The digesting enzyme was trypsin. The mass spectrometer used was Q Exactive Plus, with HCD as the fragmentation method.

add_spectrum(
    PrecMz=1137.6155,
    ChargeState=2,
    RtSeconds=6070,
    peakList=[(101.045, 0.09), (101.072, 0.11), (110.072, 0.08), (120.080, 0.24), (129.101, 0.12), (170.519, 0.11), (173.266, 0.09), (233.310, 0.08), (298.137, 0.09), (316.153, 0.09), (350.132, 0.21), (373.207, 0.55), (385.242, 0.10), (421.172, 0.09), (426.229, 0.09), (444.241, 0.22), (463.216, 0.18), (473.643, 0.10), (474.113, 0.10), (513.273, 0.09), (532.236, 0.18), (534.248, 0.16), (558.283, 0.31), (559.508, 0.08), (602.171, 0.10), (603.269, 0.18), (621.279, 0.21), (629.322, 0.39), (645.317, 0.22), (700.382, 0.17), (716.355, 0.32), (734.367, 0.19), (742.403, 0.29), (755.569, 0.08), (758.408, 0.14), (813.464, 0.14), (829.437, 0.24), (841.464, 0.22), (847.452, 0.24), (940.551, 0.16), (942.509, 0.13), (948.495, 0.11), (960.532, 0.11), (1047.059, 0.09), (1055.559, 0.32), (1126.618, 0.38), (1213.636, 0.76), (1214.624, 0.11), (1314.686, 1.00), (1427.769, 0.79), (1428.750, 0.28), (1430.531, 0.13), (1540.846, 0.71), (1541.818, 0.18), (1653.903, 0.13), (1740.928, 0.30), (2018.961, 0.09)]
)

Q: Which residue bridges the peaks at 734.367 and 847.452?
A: The two peaks differ by 113.085; this matches leucine or isoleucine (L/I), residue mass 113.084.

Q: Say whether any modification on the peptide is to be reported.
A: None to report.

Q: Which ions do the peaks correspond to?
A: y3 +PEK (373.207); y4 +A (444.241); y5 +N (558.283); y6 +A (629.322); y7 +L (742.403); y8 +V (841.464); y9 +V (940.551); y10 +D (1055.559); y11 +A (1126.618); y12 +S (1213.636); y13 +T (1314.686); y14 +L (1427.769); y15 +L (1540.846); b3 +FSD (350.132); b4 +L (463.216); b5 +A (534.248); b6 +S (621.279); b7 +L (734.367); b8 +L (847.452); b9 +L (960.532); y1-H2O (129.101); y4-H2O (426.229); b6-H2O (603.269); b7-H2O (716.355); b8-H2O (829.437); b9-H2O (942.509); int. APE (298.137); int. LASL (385.242); imm. F (120.080)

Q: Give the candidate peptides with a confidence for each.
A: FSDLASLLLTSADVVLANAPEK
Confidence: 99%
Runners-up: none found